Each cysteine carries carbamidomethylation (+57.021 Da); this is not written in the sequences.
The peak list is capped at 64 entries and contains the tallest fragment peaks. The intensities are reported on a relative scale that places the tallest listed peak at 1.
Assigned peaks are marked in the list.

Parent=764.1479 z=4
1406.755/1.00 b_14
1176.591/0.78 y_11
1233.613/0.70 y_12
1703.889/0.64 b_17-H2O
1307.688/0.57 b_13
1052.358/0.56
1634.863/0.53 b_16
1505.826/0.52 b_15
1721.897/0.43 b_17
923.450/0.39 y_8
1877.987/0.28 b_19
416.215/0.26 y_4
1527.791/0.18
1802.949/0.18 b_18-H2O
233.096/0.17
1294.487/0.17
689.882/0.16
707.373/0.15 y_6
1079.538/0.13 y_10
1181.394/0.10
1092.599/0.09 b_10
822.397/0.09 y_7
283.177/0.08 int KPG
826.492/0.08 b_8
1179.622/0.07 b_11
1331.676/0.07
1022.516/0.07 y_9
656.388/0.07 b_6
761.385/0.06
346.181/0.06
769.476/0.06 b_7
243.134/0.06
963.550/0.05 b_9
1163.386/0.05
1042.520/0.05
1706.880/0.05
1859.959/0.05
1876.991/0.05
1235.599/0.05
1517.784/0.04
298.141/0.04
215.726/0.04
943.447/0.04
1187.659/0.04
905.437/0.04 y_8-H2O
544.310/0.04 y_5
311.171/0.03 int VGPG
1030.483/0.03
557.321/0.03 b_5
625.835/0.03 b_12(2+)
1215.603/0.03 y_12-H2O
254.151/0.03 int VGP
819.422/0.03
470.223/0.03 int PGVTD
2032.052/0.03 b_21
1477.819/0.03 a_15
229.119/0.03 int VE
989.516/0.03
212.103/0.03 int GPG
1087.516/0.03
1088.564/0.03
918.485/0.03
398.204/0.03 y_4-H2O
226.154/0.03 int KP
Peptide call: RGFPVVLGHESAGVVESVGPGVTDYKPGDK
P(correct): 99%
Precursor error: +0.2 ppm; Protein's organism: Danio rerio; Order not shown by the fragments: R1-V5, P27-K30

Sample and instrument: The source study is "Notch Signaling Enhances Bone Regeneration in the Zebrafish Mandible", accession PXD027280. Derived from Danio rerio. Sample conditions: material: regenerating mandible tissue. Protein cleavage by trypsin. Recorded on Q Exactive HF. Processing: isotope clusters collapsed and converted to charge 1; other peaks left as measured.